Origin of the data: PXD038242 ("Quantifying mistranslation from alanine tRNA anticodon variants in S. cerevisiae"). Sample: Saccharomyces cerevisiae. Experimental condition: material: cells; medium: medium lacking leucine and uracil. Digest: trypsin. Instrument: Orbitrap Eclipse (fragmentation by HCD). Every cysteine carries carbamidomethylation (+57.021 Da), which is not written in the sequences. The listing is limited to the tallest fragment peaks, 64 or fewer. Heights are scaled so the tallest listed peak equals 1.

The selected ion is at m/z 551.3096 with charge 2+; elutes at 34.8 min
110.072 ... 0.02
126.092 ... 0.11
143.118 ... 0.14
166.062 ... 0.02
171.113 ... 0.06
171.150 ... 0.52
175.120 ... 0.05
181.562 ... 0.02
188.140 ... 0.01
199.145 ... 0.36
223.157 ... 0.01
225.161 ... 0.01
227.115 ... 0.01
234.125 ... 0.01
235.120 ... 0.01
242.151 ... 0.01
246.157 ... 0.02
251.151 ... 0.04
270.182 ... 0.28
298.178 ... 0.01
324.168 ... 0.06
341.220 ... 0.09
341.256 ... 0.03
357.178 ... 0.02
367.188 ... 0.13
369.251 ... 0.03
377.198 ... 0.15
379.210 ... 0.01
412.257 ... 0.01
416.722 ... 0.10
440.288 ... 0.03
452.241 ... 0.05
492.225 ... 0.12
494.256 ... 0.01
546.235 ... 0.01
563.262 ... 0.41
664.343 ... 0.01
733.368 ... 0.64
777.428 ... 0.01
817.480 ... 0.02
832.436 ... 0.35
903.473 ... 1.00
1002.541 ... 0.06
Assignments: 175.120 (y1 +R) | 246.157 (y2 +A) | 377.198 (y3 +M) | 492.225 (y4 +D) | 563.262 (y5 +A) | 733.368 (y6 +K[Acetyl]) | 367.188 (y6++) | 832.436 (y7 +V) | 416.722 (y7++) | 903.473 (y8 +A) | 452.241 (y8++) | 1002.541 (y9 +V) | 199.145 (b2 +VV) | 270.182 (b3 +A) | 369.251 (b4 +V) | 546.235 (y5-NH3) | 171.150 (a2) | 341.256 (a4) | 171.113 (internal VA) | 242.151 (internal K[Acetyl]A) | 341.220 (internal AVK[Acetyl]) | 357.178 (internal K[Acetyl]AD) | 412.257 (internal AVK[Acetyl]A) | 440.288 (internal VAVK[Acetyl]) | 126.092 (K(ac)-NH3 immonium) | 143.118 (K(ac) immonium)
Proposed sequence: VVAVK[Acetyl]ADMAR (0.99)
Elemental formula: C47H84N14O14S
Error: +3.1 ppm
Bond coverage: 9 of 9
Protein match: Eukaryotic translation initiation factor 2 subunit gamma (GCD11, P32481)
Position in protein: 475-484
Species: Saccharomyces cerevisiae
Observed mass: 1100.605 Da
Stretches of unproven order: none